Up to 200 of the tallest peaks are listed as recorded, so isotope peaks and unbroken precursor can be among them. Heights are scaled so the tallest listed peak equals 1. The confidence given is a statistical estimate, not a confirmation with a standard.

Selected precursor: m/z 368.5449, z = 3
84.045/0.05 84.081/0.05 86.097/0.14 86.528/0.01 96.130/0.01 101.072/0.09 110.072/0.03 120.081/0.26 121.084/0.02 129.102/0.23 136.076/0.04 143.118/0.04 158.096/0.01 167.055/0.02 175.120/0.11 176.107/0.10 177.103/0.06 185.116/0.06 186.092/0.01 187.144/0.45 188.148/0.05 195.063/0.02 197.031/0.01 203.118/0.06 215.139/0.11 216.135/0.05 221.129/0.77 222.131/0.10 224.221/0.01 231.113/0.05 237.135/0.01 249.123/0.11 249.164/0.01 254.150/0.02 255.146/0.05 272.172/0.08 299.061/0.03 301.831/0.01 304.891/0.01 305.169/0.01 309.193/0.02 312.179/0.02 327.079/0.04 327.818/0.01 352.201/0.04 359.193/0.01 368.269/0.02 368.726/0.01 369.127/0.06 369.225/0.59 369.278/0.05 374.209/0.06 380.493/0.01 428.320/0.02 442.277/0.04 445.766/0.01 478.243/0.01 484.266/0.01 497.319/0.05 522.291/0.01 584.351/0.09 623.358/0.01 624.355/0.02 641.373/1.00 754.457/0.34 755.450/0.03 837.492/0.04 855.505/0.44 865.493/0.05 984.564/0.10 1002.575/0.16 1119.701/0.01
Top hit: TFTLGSKPPR, confident
Calculated mass: 1102.6135 Da
Explained intensity: 70%
Bonds covered: 9 of 9
Protein: Tricalbin (SMACR_02980, A0A8S8ZX74)
Location: 262-271
Organism: Sordaria macrospora
Measured neutral mass: 1102.613 Da
Order not shown by the fragments: none
Peaks accounted for:
  175.120 y1
  272.172 y2
  185.116 y3(2+)
  497.319 y4
  249.164 y4(2+)
  584.351 y5
  641.373 y6
  754.457 y7
  855.505 y8
  1002.575 y9
  249.123 b2
  255.146 y2-NH3
  352.201 y3-NH3
  623.358 y6-H2O
  837.492 y8-H2O
  984.564 y9-H2O
  231.113 b2-H2O
  221.129 a2
  187.144 int(TL-CO)
  215.139 int(TL)
  216.135 int(SK)
  359.193 int(TLGS)
  84.081 K-NH3 immonium
  86.097 L/I immonium
  120.081 F immonium
  121.084 F immonium iso1
  188.148 int(TL-CO) iso1
  222.131 a2 iso1

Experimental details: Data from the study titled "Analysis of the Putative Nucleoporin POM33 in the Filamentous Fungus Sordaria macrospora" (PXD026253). The sample material stems from Sordaria macrospora. Experimental condition: material: mycelium; medium: biomalt maize medium (BMM), liquid; time: 3 days growth; extract: anti-TagRFP-T pulldown, in-gel tryptic digest. Proteolysis: trypsin. MS used: Q Exactive HF. The peak lists were processed by MaxQuant, which moves fragments of known charge to their 1+ m/z.